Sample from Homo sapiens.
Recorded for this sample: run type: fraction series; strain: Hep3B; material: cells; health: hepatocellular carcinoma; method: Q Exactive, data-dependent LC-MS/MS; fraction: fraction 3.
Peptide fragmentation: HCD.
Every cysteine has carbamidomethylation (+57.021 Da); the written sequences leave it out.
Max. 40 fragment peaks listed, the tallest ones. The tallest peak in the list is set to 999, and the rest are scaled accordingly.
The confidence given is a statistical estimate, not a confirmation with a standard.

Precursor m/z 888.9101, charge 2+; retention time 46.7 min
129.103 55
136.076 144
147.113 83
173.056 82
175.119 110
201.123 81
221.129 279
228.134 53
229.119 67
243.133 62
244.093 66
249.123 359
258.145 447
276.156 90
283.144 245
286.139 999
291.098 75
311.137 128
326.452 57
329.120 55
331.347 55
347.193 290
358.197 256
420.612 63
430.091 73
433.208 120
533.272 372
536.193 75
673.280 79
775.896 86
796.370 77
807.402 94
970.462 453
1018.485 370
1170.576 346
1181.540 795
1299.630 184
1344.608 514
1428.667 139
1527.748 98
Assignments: 129.103 = y_1-H2O | 136.076 = imm Y | 147.113 = y_1 | 173.056 = b_2 | 201.123 = DL-CO internal | 229.119 = DL internal | 244.093 = QD internal | 258.145 = a_3 | 276.156 = y_2 | 283.144 = FY-CO internal | 286.139 = b_3 | 311.137 = FY internal | 347.193 = y_3 | 433.208 = b_4 | 533.272 = y_4 | 1018.485 = y_8 | 1181.540 = y_9 | 1344.608 = y_10
Suggested sequence: DGLFYYEQDLWAEK - 99%
Mods: none | Molecular formula: C84H113N17O26 | Theoretical neutral mass: 1775.8043 Da | Cleavages seen: 9 of 13 | From protein: La-related protein 1 (LARP1, Q6PKG0) | Location: 681-694 | Species: Homo sapiens | Neutral mass: 1775.806 Da | Residues the ladder does not order: D1-G2, E7-L10